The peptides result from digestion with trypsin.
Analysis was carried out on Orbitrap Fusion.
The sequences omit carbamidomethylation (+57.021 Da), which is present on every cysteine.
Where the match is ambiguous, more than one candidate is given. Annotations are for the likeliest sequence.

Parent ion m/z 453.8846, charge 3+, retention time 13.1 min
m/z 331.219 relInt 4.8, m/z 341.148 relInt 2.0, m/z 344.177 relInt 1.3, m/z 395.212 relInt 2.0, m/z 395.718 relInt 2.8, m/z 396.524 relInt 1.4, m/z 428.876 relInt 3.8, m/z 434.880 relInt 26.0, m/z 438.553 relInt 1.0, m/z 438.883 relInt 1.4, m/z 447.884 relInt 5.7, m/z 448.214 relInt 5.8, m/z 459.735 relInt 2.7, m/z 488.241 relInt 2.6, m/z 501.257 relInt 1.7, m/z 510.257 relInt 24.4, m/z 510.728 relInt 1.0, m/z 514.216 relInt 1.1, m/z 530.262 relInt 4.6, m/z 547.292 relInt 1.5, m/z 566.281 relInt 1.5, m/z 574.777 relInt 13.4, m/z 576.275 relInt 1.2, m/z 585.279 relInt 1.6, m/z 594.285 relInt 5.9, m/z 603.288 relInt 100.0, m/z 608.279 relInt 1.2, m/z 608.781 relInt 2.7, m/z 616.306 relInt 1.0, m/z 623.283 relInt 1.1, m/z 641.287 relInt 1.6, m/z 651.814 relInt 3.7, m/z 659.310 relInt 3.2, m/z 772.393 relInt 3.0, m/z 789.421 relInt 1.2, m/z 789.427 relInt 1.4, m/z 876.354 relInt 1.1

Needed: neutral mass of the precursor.
From (m/z − 1.00728) × 3 we get 1358.632 Da.

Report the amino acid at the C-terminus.
Arginine, written R.

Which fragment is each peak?
  331.22 y2
  341.15 b4
  344.18 int TEI
  395.21 y6++
  434.88 y11+++
  447.88 precursor-H2O+++
  448.21 precursor-NH3+++
  459.74 y7++
  501.26 y8-H2O++
  510.26 y8++
  514.22 int PGETE
  530.26 y4-NH3
  547.29 y4
  574.78 y9++
  594.29 y10-H2O++
  603.29 y10++
  651.81 y11++
  659.31 y5-NH3
  772.39 y6-NH3
  789.42 y6

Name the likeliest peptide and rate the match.
GPGETEIETDRR
Est. probability: 0.99